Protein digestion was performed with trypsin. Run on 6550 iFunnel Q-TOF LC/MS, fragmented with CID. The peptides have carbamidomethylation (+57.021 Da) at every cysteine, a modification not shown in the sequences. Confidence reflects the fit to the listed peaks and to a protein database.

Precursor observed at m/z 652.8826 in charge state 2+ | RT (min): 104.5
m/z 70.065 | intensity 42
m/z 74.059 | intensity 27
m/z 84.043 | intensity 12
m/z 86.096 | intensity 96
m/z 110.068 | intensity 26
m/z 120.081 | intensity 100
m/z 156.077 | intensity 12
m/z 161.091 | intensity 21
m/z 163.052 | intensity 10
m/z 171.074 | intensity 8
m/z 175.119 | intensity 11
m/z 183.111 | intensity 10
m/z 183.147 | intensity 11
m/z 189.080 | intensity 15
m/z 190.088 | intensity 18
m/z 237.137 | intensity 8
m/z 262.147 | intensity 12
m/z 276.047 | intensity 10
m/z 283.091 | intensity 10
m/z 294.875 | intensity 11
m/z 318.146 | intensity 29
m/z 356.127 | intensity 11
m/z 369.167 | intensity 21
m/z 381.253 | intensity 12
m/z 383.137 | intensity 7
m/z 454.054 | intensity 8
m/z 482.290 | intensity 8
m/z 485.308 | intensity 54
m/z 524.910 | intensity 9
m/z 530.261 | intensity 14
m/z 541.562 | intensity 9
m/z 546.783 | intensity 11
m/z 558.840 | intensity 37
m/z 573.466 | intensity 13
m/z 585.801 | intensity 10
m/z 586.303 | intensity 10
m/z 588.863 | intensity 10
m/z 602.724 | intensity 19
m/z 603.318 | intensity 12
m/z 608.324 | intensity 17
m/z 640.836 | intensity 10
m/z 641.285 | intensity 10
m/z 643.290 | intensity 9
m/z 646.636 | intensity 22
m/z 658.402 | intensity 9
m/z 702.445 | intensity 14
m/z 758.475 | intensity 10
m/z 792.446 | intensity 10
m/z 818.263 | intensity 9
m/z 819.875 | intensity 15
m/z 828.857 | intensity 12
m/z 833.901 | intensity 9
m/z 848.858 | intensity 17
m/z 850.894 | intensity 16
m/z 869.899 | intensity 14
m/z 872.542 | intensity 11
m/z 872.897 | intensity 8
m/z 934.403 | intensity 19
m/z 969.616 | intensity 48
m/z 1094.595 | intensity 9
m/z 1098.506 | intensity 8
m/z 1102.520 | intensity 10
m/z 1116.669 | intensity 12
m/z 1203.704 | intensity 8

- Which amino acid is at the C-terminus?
  Arginine, written R.

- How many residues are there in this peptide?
  Peptide length = 12 residues.

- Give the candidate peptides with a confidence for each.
  TSFPGLLTLLSR (99%)

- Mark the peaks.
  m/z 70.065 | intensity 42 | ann P immonium
m/z 74.059 | intensity 27 | ann a1
m/z 84.043 | intensity 12 | ann ?
m/z 86.096 | intensity 96 | ann L/I immonium
m/z 110.068 | intensity 26 | ann ?
m/z 120.081 | intensity 100 | ann F immonium
m/z 156.077 | intensity 12 | ann ?
m/z 161.091 | intensity 21 | ann a2
m/z 163.052 | intensity 10 | ann ?
m/z 171.074 | intensity 8 | ann b2-H2O
m/z 175.119 | intensity 11 | ann y1
m/z 183.111 | intensity 10 | ann ?
m/z 183.147 | intensity 11 | ann ?
m/z 189.080 | intensity 15 | ann ?
m/z 190.088 | intensity 18 | ann ?
m/z 237.137 | intensity 8 | ann ?
m/z 262.147 | intensity 12 | ann y2
m/z 276.047 | intensity 10 | ann ?
m/z 283.091 | intensity 10 | ann ?
m/z 294.875 | intensity 11 | ann ?
m/z 318.146 | intensity 29 | ann b3-H2O
m/z 356.127 | intensity 11 | ann ?
m/z 369.167 | intensity 21 | ann ?
m/z 381.253 | intensity 12 | ann ?
m/z 383.137 | intensity 7 | ann ?
m/z 454.054 | intensity 8 | ann ?
m/z 482.290 | intensity 8 | ann ?
m/z 485.308 | intensity 54 | ann y9^2
m/z 524.910 | intensity 9 | ann ?
m/z 530.261 | intensity 14 | ann ?
m/z 541.562 | intensity 9 | ann ?
m/z 546.783 | intensity 11 | ann ?
m/z 558.840 | intensity 37 | ann y10^2
m/z 573.466 | intensity 13 | ann ?
m/z 585.801 | intensity 10 | ann ?
m/z 586.303 | intensity 10 | ann ?
m/z 588.863 | intensity 10 | ann ?
m/z 602.724 | intensity 19 | ann ?
m/z 603.318 | intensity 12 | ann b6
m/z 608.324 | intensity 17 | ann ?
m/z 640.836 | intensity 10 | ann ?
m/z 641.285 | intensity 10 | ann ?
m/z 643.290 | intensity 9 | ann ?
m/z 646.636 | intensity 22 | ann ?
m/z 658.402 | intensity 9 | ann ?
m/z 702.445 | intensity 14 | ann y6
m/z 758.475 | intensity 10 | ann ?
m/z 792.446 | intensity 10 | ann ?
m/z 818.263 | intensity 9 | ann ?
m/z 819.875 | intensity 15 | ann ?
m/z 828.857 | intensity 12 | ann ?
m/z 833.901 | intensity 9 | ann ?
m/z 848.858 | intensity 17 | ann ?
m/z 850.894 | intensity 16 | ann ?
m/z 869.899 | intensity 14 | ann ?
m/z 872.542 | intensity 11 | ann y8
m/z 872.897 | intensity 8 | ann ?
m/z 934.403 | intensity 19 | ann ?
m/z 969.616 | intensity 48 | ann y9
m/z 1094.595 | intensity 9 | ann ?
m/z 1098.506 | intensity 8 | ann ?
m/z 1102.520 | intensity 10 | ann ?
m/z 1116.669 | intensity 12 | ann y10
m/z 1203.704 | intensity 8 | ann y11

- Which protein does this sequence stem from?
  Plastid-lipid-associated protein (L484_014140, W9R965, Morus notabilis), residues 157 to 168.